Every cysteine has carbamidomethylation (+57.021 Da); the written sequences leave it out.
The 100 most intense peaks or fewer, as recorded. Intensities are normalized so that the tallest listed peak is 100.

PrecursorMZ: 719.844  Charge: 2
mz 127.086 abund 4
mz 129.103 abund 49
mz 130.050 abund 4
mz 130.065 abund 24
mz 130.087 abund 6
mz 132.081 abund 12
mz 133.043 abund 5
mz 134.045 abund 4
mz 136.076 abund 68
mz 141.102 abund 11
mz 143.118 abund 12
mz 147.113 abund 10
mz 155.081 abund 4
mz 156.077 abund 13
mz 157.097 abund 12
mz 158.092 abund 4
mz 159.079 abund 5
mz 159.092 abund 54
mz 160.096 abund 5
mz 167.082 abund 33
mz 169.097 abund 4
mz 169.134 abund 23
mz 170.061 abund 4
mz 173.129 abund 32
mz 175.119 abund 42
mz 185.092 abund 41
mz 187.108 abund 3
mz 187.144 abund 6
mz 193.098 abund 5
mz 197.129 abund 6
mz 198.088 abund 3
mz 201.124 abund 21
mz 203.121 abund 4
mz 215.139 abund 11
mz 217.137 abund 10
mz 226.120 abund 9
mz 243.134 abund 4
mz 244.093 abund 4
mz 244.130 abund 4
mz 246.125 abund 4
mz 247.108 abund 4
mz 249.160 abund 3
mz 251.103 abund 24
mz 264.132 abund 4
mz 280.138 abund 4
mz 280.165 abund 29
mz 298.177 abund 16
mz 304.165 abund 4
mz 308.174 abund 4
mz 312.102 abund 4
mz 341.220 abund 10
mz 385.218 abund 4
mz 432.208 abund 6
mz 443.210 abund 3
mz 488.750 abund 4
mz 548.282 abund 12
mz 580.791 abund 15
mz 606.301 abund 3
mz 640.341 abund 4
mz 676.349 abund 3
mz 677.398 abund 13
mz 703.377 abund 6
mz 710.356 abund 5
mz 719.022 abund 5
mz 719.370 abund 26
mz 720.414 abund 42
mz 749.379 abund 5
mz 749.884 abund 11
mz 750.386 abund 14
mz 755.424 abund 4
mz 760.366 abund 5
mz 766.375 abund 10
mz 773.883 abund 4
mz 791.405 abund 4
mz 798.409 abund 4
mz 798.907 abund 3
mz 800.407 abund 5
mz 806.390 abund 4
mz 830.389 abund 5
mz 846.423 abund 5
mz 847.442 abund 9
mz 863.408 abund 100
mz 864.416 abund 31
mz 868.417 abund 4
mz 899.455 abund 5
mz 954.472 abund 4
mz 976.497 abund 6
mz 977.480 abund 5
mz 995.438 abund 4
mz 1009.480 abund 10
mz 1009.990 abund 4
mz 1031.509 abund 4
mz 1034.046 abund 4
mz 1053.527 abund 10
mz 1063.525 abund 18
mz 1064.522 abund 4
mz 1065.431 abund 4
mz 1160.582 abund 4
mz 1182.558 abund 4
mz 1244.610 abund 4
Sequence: DYPSLPSMGWASK
Confidence in the match: 99%
Molecular formula: C65H95N15O20S; Calculated monoisotopic mass: 1437.6599 Da; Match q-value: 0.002; Neutral mass: 1437.673 Da; Specificity: one end was not made by the enzyme; Stretches of unproven order: D1-Y2, P6-M8, G9-S12
Fragment ions: 129.103 [y1-H2O+], 130.087 [y1-NH3+], 136.076 [imm(Y)], 147.113 [y1+], 159.092 [imm(W)], 160.096 [imm(W) 13C], 251.103 [a2+], 280.165 [internal PSL-H2O], 298.177 [internal PSL], 432.208 [y8++], 488.750 [y9++], 548.282 [y5+], 580.791 [y11++], 863.408 [y8+], 864.416 [y8+ 13C], 976.497 [y9+], 1063.525 [y10+], 1064.522 [y10+ 13C], 1160.582 [y11+]

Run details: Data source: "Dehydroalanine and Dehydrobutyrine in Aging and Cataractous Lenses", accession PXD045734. Derived from Homo sapiens. The proteins were cleaved with trypsin. Peptides were fragmented with HCD and the spectra were recorded on Q Exactive.